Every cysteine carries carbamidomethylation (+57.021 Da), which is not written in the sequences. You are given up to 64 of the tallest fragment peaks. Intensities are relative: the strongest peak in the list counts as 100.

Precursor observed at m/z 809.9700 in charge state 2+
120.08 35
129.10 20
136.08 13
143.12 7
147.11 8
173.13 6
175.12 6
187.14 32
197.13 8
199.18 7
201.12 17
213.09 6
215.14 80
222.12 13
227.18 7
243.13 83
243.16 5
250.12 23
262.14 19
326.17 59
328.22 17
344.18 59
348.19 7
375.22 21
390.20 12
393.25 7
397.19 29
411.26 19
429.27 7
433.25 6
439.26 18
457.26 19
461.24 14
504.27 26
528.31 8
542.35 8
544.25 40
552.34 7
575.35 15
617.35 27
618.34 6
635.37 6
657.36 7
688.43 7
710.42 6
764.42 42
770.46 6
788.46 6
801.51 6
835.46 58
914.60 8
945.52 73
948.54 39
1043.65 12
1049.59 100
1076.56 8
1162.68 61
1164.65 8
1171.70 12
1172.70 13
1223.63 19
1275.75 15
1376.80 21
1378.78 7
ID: LETLLTLAFLEIDK, high
Mods: none
Elemental formula: C76H127N15O23
Calculated monoisotopic mass: 1617.9229 Da
Precursor error: +1.6 ppm
Bonds covered: 12 of 13
Organism: Homo sapiens
Stretches of unproven order: L1-E2
Explained peaks: immonium F at 120.08, y1-H2O+ at 129.10, y1+ at 147.11, internal LL-CO at 199.18, a2+ at 215.14, internal LL at 227.18, b2+ at 243.13, y2+ at 262.14, b3-H2O+ at 326.17, internal TLL at 328.22, b3+ at 344.18, y3+ at 375.22, internal FLE at 390.20, a4+ at 429.27, internal TLAF at 433.25, b4-H2O+ at 439.26, b4+ at 457.26, internal AFLE at 461.24, y4+ at 504.27, b5-H2O+ at 552.34, y5+ at 617.35, y6+ at 764.42, y7+ at 835.46, y8+ at 948.54, y9+ at 1049.59, y10+ at 1162.68, y11+ at 1275.75, y12+ at 1376.80

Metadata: The sample was obtained from Homo sapiens. Acquired with HCD fragmentation.